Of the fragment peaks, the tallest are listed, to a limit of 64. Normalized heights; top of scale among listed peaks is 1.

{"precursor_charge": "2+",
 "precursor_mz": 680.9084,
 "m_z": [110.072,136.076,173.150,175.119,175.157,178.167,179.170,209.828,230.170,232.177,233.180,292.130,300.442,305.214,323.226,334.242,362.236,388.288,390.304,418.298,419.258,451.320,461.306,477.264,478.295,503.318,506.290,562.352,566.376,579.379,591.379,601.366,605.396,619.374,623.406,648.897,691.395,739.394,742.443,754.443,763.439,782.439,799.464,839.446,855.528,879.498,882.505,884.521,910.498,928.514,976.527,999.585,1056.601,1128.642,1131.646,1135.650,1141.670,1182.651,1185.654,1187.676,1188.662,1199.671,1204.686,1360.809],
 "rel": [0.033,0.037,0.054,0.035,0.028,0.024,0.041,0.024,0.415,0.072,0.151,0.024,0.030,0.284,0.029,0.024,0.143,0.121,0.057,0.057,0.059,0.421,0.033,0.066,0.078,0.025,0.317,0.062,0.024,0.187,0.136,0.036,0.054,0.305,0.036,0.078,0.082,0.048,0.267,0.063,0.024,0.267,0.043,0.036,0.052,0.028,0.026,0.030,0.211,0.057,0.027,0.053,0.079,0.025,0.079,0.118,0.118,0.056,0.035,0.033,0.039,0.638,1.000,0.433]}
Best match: (tmtpro)-GGSIYQK(tmtpro)
How sure: almost certain
Calculated mass: 1359.8007 Da
Precursor error: +1.1 ppm
Cleavages seen: 6 of 6
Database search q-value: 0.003
Cleavage: one end was not made by the enzyme
Peak identities: [(451.320, "y(1)"), (579.379, "y(2)"), (742.443, "y(3)"), (855.528, "y(4)"), (999.585, "y(6)"), (362.236, "b(1)"), (419.258, "b(2)"), (506.290, "b(3)"), (619.374, "b(4)"), (782.439, "b(5)"), (910.498, "b(6)"), (562.352, "y(2)-17"), (601.366, "b(4)-18"), (334.242, "a(1)"), (478.295, "a(3)"), (591.379, "a(4)"), (754.443, "a(5)"), (882.505, "a(6)"), (1360.809, "precursor"), (136.076, "immonium Y"), (305.214, "tag ion")]

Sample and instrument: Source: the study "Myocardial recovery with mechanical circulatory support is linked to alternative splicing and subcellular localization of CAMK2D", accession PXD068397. Taxon: Homo sapiens. Protease for the digest: trypsin. Acquired on Q Exactive HF-X. Where isotope peaks gave a fragment's charge, it was converted to its singly charged m/z.